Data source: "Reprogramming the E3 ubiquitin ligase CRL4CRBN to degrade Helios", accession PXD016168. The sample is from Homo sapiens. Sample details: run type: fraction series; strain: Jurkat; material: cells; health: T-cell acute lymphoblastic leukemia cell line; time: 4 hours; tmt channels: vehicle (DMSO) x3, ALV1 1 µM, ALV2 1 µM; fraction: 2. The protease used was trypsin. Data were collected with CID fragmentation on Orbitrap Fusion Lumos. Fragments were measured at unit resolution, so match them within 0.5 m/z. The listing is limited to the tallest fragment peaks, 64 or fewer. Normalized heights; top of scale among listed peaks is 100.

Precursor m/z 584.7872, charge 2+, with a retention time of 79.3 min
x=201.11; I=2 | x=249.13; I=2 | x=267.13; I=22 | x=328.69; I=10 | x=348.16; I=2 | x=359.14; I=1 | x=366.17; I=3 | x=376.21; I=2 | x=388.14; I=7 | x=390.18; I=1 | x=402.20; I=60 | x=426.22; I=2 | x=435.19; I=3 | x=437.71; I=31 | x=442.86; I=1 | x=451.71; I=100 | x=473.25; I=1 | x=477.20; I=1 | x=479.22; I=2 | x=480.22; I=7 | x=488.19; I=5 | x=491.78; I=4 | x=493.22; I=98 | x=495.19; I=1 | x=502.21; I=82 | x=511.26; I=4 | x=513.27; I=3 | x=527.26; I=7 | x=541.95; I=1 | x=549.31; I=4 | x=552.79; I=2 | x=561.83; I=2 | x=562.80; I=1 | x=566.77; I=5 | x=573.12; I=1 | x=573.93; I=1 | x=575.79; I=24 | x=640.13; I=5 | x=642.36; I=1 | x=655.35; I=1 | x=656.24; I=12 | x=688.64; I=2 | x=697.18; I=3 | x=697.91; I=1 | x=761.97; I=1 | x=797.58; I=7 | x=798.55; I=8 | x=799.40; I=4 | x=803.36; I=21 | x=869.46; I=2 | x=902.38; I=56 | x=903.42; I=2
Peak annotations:
y2 +TF: 267.13
y3 +V: 366.17
y4 +F: 513.27
b2 +(+229.16)-C(+57.02)H: 527.26
b3 +E: 656.24
b4 +F: 803.36
b4(2+): 402.20
b5 +V: 902.38
b5(2+): 451.71
b6(2+) +T: 502.21
y2-H2O: 249.13
precursor-H2O(2+): 575.79
b5 isotope: 903.42
Top candidate: (+229.16)-C(+57.02)HEFVTF (99%)
Modifications: a TMT 6/10/11-plex tag on the N-terminus and carbamidomethylation on C1 | Theoretical neutral mass: 1167.5586 Da | Mass error: +1.1 ppm | Bond coverage: 5 of 6 | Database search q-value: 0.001 | Cleavage: one end was not made by the enzyme | Order not shown by the fragments: C1-H2